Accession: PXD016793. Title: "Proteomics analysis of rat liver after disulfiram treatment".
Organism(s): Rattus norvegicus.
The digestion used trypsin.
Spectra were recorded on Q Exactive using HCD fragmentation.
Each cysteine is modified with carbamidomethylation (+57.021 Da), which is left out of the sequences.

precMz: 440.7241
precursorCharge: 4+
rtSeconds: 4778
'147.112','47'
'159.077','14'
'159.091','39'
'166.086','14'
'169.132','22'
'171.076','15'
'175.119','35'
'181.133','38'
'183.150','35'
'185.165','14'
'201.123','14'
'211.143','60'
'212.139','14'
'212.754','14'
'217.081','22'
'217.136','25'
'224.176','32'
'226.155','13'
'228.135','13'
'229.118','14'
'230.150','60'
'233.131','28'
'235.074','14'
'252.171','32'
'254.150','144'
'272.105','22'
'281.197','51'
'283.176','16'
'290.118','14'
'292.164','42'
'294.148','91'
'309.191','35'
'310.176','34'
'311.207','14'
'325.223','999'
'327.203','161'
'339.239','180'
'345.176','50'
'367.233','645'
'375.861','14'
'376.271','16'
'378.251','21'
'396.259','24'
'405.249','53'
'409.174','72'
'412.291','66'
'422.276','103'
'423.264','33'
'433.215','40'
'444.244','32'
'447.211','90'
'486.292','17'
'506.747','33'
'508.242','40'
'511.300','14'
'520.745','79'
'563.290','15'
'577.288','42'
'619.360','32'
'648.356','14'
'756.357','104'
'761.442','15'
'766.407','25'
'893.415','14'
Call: FREWHHFLVVN[Deamidated]M[Oxidation]K (prob. 0.98)
Chemical formula: C83H118N22O19S; Theoretical neutral mass: 1758.8664 Da; Mass error: +0.5 ppm; Explained intensity: 19%; Backbone bonds with an ion: 9 of 12; Protein match: Phosphatidylethanolamine-binding protein 1 (Pebp1, P31044); Location: 81-93; Observed mass: 1758.867 Da; Stretches of unproven order: F1-E3, W4-H5
Peak labels:
m/z 147.112: y1
m/z 294.148: y2
m/z 409.174: y3
m/z 508.242: y4
m/z 433.215: b3
m/z 756.357: b5
m/z 893.415: b6
m/z 447.211: b6++
m/z 520.745: b7++
m/z 577.288: b8++
m/z 230.150: y2-CH4SO
m/z 345.176: y3-CH4SO
m/z 444.244: y4-CH4SO
m/z 159.091: immonium W